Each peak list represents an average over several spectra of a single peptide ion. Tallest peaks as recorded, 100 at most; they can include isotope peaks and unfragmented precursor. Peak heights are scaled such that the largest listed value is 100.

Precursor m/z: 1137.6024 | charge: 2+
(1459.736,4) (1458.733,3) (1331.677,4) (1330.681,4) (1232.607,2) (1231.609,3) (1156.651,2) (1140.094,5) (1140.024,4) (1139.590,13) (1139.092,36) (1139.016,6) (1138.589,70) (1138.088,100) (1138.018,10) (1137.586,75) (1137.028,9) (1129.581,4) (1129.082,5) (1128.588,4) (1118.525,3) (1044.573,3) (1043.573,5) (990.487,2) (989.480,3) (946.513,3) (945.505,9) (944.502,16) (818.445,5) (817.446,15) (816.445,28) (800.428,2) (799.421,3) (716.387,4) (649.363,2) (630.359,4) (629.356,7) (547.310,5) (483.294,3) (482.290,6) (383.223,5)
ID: PTIAVFSTGDELVQPATATLSR - fairly confident, 90%
Mods: none | Chemical formula: C100H164N26O34 | Theoretical neutral mass: 2273.1903 Da | Backbone bonds with an ion: 10 of 21
Marked peaks:
383.223 → b4
482.290 → b5
483.294 → b5 isotope
547.310 → y5
629.356 → b6
630.359 → b6 isotope
716.387 → b7
799.421 → b8-H2O
800.428 → b8-H2O isotope
816.445 → y8
817.446 → y8 isotope
818.445 → y8 2nd isotope
944.502 → y9
945.505 → y9 isotope
946.513 → y9 2nd isotope
989.480 → b10
990.487 → b10 isotope
1043.573 → y10
1044.573 → y10 isotope
1118.525 → b11
1128.588 → p-H2O++
1129.082 → p-H2O++ isotope
1129.581 → p-H2O++ 2nd isotope
1137.586 → p++
1138.088 → p++ isotope
1138.589 → p++ 2nd isotope
1139.092 → p++ 3rd isotope
1156.651 → y11
1231.609 → b12
1232.607 → b12 isotope
1330.681 → b13
1331.677 → b13 isotope
1458.733 → b14
1459.736 → b14 isotope

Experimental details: Source organism: Zea mays. Tandem mass spectra were obtained by CID.